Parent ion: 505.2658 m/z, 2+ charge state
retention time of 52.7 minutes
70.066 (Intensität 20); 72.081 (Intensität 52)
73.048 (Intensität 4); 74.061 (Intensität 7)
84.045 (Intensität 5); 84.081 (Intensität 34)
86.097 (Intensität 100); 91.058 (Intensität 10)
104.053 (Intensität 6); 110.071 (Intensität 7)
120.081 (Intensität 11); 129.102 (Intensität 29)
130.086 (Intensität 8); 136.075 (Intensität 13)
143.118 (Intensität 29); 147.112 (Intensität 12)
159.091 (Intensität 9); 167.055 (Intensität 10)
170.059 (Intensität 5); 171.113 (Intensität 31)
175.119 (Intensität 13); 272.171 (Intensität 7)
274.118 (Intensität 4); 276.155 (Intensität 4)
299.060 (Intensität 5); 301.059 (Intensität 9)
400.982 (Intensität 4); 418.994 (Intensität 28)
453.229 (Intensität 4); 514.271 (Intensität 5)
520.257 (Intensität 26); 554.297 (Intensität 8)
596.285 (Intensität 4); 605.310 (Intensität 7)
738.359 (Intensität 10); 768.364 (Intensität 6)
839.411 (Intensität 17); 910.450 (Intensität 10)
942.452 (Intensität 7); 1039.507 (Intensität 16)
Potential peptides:
1) VAAYDTIEK, 99%
Mods: none; Elemental formula: C45H72N10O16; Share of listed intensity explained: 61%; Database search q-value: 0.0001; Neutral mass: 1008.517 Da; Stretches of unproven order: D5-I7
Peaks accounted for:
imm(V)	72.081
imm(T)	74.061
imm(E-H2O)	84.045
imm(K-NH3)	84.081
imm(L/I)	86.097
y1-H2O	129.102
y1-NH3	130.086
imm(Y)	136.075
a2	143.118
y1	147.112
b2	171.113
y2	276.155
y5	605.310
y6	768.364
y7	839.411
y8	910.450

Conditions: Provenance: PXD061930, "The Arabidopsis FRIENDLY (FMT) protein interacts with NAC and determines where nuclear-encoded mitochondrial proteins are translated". Species: Arabidopsis thaliana. Sample conditions: material: seedlings; time: 8 days growth, 6 h biotin labelling; medium: liquid medium; extract: streptavidin-purified biotinylated proteins, on-bead trypsin digest. Protein digestion was performed with trypsin. Instrument for these spectra: Q Exactive Plus.